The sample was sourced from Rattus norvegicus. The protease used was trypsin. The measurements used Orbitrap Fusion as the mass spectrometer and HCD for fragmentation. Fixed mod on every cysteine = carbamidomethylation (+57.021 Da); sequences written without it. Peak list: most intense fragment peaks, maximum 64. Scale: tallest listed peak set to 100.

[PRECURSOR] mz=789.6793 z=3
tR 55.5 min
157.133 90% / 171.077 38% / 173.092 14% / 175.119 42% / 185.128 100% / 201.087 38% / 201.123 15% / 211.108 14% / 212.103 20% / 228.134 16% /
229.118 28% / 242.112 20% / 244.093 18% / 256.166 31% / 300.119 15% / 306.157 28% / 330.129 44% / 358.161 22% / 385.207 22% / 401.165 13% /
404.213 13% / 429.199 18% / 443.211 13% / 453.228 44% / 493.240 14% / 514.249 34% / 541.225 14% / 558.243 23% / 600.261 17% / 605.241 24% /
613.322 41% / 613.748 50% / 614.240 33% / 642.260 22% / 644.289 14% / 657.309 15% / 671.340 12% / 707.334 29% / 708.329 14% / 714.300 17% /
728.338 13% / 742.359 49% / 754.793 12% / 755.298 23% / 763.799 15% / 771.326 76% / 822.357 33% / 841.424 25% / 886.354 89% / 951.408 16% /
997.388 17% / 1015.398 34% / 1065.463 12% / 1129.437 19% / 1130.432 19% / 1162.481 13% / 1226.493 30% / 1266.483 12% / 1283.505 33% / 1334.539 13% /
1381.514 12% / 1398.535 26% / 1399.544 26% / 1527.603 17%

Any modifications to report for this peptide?
Yes, record oxidation on M18.

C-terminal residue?
R, arginine.

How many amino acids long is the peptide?
The peptide is 21 residues long.

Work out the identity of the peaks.
ion	m/z
b2	185.13
a2	157.13
y7	886.35
y6	771.33
y10 2+	613.75
b7	742.36
y3	453.23
internal AEE	330.13
y1	175.12
b6	613.32
internal AE	201.09
b5	514.25
y8	1015.40
y11	1283.51
y7-CH4SO	822.36
b3	256.17
y10	1226.49
internal EV	229.12
y2	306.16
y12 iso1	1399.54
y12	1398.54
b8	841.42
y10-NH3 2+	605.24
y13-NH3 2+	755.30
y11 2+	642.26
internal EEV	358.16
b4	385.21
internal PN	212.10
y9 iso1	1130.43
y9	1129.44
internal AEEV	429.20
internal QD	244.09
y8-H2O	997.39
y4	600.26
y5	714.30
internal VQ	228.13
y13 2+	763.80
internal EV-CO	201.12
internal EV-H2O	211.11
internal AE-CO	173.09
internal LAEE	443.21
y12-CH4SO	1334.54
y12-NH3	1381.51
y13-H2O 2+	754.79
y11-NH3	1266.48

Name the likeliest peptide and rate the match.
ALAEEVEVQDGPNEDGNM[Oxidation]FMR
Assignment confidence: almost certain
Other candidates: none